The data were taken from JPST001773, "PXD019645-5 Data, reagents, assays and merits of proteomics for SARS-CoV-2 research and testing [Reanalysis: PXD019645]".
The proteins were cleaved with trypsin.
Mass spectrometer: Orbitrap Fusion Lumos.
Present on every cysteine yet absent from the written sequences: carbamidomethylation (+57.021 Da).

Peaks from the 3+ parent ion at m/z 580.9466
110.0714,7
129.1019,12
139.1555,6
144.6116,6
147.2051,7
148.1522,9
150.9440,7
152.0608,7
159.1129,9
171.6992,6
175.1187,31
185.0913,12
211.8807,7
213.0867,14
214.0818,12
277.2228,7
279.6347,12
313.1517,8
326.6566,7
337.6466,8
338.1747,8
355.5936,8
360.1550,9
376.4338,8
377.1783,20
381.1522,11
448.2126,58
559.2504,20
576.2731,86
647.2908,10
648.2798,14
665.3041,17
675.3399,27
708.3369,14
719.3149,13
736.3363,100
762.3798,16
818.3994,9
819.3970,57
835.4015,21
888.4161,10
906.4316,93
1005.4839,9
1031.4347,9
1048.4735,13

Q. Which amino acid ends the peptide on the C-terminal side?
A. R, that is, arginine.

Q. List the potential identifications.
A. QDHLNGAVSGSVQASDR, probability 0.99

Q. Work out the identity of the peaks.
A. 110.0714 is H immonium | 175.1187 is y1 | 279.6347 is y5-H2O^2 | 338.1747 is y6^2 | 360.1550 is y3-NH3 | 377.1783 is y3 | 381.1522 is b3 | 448.2126 is y4 | 559.2504 is y5-NH3 | 576.2731 is y5 | 647.2908 is b6-H2O | 648.2798 is b6-NH3 | 665.3041 is b6 | 675.3399 is y6 | 719.3149 is b7-NH3 | 736.3363 is b7 | 762.3798 is y7 | 819.3970 is y8 | 835.4015 is b8 | 888.4161 is y9-H2O | 906.4316 is y9 | 1005.4839 is y10 | 1048.4735 is b11-H2O

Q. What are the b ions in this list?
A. b3, b6, b7 and b8.